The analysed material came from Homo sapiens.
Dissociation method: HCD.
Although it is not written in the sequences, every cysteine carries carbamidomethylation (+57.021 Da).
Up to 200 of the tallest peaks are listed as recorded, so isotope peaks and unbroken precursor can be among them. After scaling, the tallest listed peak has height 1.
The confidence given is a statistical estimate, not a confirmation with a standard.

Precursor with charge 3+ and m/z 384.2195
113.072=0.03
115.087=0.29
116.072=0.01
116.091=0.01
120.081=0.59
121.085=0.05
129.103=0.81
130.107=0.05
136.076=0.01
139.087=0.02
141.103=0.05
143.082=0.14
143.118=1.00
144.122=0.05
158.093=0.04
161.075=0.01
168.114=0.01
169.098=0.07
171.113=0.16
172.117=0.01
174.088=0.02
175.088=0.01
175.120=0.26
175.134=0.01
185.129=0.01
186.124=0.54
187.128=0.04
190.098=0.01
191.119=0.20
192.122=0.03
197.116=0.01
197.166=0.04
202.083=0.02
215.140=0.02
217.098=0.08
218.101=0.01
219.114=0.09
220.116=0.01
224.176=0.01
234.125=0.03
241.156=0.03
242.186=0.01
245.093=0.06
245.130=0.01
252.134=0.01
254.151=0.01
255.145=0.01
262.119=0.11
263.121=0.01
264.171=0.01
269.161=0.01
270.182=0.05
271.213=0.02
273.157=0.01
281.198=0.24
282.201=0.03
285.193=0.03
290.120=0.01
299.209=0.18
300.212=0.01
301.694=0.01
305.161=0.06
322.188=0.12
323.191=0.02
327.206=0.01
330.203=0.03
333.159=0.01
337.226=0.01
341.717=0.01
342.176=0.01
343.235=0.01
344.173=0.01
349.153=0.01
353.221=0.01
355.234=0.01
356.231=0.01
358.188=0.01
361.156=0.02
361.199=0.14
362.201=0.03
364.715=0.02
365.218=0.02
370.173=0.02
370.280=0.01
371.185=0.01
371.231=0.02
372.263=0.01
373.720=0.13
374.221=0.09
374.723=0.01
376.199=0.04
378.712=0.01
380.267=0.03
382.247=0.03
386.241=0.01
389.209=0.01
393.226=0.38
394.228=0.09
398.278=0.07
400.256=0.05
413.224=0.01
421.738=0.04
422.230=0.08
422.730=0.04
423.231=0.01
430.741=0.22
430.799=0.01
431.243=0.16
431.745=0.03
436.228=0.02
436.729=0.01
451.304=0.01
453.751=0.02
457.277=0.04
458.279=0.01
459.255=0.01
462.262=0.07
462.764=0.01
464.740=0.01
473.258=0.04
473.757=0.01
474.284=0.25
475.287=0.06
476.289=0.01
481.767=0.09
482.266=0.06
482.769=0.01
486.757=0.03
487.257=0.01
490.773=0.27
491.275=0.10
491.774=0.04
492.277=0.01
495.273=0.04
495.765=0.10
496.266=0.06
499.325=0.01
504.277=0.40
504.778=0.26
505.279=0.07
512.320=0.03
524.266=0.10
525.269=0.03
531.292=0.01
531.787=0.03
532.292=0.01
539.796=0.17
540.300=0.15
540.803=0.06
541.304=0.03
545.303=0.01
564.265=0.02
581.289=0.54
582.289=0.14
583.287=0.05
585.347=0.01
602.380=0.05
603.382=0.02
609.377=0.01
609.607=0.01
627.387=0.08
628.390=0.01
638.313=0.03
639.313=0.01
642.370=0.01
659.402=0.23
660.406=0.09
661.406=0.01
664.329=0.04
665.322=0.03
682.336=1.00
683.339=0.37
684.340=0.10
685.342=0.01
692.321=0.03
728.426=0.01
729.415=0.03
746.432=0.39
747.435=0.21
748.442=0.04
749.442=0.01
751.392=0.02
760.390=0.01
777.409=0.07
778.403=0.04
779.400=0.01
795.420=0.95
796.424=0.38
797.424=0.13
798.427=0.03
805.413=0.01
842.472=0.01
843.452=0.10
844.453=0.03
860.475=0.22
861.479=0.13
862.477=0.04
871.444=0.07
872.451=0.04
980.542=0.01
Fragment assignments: 175.12 [y1]; 322.19 [y2]; 393.23 [y3]; 197.12 [y3++]; 524.27 [y4]; 581.29 [y5]; 682.34 [y6]; 795.42 [y7]; 462.26 [y8++]; 980.54 [y9]; 490.77 [y9++]; 171.11 [b1]; 356.23 [b3]; 627.39 [b6]; 158.09 [y1-NH3]; 305.16 [y2-NH3]; 376.20 [y3-NH3]; 564.27 [y5-NH3]; 664.33 [y6-H2O]; 333.16 [y6-NH3++]; 777.41 [y7-H2O]; 389.21 [y7-H2O++]; 453.75 [y8-NH3++]; 481.77 [y9-H2O++]; 451.30 [b4-H2O]; 609.38 [b6-H2O]; 143.12 [a1]; 186.12 [int. GK]; 191.12 [int. AF-CO]; 215.14 [int. LT]; 219.11 [int. AF]; 242.19 [int. KL]; 290.12 [int. TGM]; 299.21 [int. GKL]; 343.24 [int. KLT]; 361.16 [int. TGMA]; 400.26 [int. GKLT]; 120.08 [Imm-F]; 121.09 [Imm-F isotope]; 144.12 [a1 isotope]; 172.12 [b1 isotope]; 187.13 [int. GK isotope]; 192.12 [int. AF-CO isotope]; 220.12 [int. AF isotope]; 300.21 [int. GKL isotope]; 323.19 [y2 isotope]; 394.23 [y3 isotope]; 462.76 [y8++ isotope]; 482.27 [y9-H2O++ isotope]; 482.77 [y9-H2O++ 2nd isotope]; 491.28 [y9++ isotope]; 491.77 [y9++ 2nd isotope]; 492.28 [y9++ 3rd isotope]; 525.27 [y4 isotope]; 582.29 [y5 isotope]; 628.39 [b6 isotope]; 683.34 [y6 isotope]; 684.34 [y6 2nd isotope]; 685.34 [y6 3rd isotope]; 796.42 [y7 isotope]; 797.42 [y7 2nd isotope]; 798.43 [y7 3rd isotope]
Peptide matches:
* [+42.0106]-KGKLTGMAFR - very strong
Elemental formula: C51H87N15O13S | Share of listed intensity explained: 53% | Bond coverage: 9 of 9 | Measured neutral mass: 1149.637 Da | Residues the ladder does not order: none